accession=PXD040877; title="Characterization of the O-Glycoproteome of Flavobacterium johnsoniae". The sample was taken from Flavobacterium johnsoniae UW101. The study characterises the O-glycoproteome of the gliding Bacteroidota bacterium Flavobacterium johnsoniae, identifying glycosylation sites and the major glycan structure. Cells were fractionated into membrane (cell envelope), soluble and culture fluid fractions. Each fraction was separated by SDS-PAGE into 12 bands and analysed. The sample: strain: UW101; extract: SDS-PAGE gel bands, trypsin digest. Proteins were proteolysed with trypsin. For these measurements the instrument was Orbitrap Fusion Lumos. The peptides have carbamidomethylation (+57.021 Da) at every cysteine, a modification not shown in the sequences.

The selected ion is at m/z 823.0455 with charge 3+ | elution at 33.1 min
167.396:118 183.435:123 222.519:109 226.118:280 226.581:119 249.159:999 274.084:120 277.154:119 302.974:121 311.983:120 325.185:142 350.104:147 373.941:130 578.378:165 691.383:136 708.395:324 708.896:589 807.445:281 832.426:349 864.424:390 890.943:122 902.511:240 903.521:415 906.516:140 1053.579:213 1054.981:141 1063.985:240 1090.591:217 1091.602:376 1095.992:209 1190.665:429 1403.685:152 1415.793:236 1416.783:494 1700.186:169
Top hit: YLSDM(+15.99)NPVESM(+15.99)DFVNDRFKK, probability 90%
Mods: oxidation on M5 and oxidation on M11
Molecular formula: C107H163N27O36S2
Intensity explained: 35%
Bond coverage: 6 of 19
Protein: Transcription termination factor Rho (rho, A5FAW0)
Location: 572-591
Organism: Flavobacterium johnsoniae
Residues the ladder does not order: Y1-L2, S3-N6, P7-D12, N15-D16, R17-K20
Peak labels:
y4 578.378
y6 807.445
y7 906.516
y8 1053.579
y14++ 864.424
y18++ 1095.992
b2 277.154
y14-CH4SO++ 832.426
a2 249.159
int. SDM(+15.99) 350.104